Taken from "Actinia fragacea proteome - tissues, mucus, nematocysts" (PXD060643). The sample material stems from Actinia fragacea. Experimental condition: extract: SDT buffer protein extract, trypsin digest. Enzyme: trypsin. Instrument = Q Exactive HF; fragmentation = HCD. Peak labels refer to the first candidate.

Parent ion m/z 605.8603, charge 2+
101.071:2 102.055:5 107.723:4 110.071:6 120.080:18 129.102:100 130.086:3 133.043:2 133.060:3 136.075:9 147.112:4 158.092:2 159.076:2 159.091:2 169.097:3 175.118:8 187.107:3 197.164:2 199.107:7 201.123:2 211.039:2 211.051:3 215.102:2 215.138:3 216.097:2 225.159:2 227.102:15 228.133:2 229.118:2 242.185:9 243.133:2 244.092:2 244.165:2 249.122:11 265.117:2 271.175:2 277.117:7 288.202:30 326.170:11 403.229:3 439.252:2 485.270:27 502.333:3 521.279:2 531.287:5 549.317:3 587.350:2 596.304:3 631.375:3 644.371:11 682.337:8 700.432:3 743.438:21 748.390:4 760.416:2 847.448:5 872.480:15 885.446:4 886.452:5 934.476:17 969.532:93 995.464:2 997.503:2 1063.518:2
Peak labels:
101.07	Imm-Q
102.06	Imm-E
158.09	y1-NH3
175.12	y1
199.11	int PE-CO
201.12	int EV-CO
216.10	int QD-CO
225.16	b2-NH3
227.10	int PE
229.12	int EV
242.19	b2
244.09	int QD
271.18	y2-NH3
288.20	y2
326.17	int PEV
403.23	y3
439.25	int PEVL
485.27	y8++
531.29	y4
549.32	y9++
644.37	y5
682.34	int PEVLQD
743.44	y6
872.48	y7
969.53	y8
Sequence: LKPEVLQDLR
Confidence in the match: near certain, 99%
Alternatives: none found
Mass error: -1.7 ppm | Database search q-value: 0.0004 | Precursor neutral mass: 1209.706 Da